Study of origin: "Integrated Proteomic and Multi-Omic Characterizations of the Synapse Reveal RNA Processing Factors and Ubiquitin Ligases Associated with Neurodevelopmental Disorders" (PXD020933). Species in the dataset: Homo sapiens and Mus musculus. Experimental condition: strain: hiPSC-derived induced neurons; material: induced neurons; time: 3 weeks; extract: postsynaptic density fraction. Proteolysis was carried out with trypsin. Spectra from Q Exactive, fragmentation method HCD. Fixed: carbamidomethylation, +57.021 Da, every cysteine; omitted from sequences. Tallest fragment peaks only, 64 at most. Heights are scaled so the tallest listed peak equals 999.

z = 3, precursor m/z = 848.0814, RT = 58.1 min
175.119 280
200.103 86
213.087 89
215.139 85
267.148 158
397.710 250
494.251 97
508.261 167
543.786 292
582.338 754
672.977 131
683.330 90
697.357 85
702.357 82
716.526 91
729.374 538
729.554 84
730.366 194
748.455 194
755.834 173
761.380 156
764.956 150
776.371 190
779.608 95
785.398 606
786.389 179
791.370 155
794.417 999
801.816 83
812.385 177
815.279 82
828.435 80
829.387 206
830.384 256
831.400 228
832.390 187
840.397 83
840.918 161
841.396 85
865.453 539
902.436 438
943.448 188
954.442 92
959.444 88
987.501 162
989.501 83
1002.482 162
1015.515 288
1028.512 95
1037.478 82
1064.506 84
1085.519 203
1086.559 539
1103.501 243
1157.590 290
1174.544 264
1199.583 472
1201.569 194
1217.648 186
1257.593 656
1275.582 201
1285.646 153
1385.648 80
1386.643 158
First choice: VADREPSFLAAQGN(+0.98)GYAPDGPPGVR (0.95)
Mods: deamidation on N14
Precursor mass error: -1.0 ppm
Explained intensity: 48%
Organism: Homo sapiens
Neutral mass: 2541.222 Da
Order not shown by the fragments: V1-F8, G13-N14, G20-V24
Fragment ions: 794.417 [y8], 582.338 [y6], 1257.593 [y13], 865.453 [y9], 1086.559 [b10], 902.436 [b8], 543.786 [b10++], 1157.590 [b11], 1015.515 [b9], 175.119 [y1], 830.384 [b16-H2O++], 397.710 [y8++], 1085.519 [y11], 812.385 [y17-NH3++], 508.261 [b9++], 1285.646 [b12], 1028.512 [y10], 213.087 [int(PD)], 200.103 [int(AQ)], 697.357 [y7], 1385.648 [y14]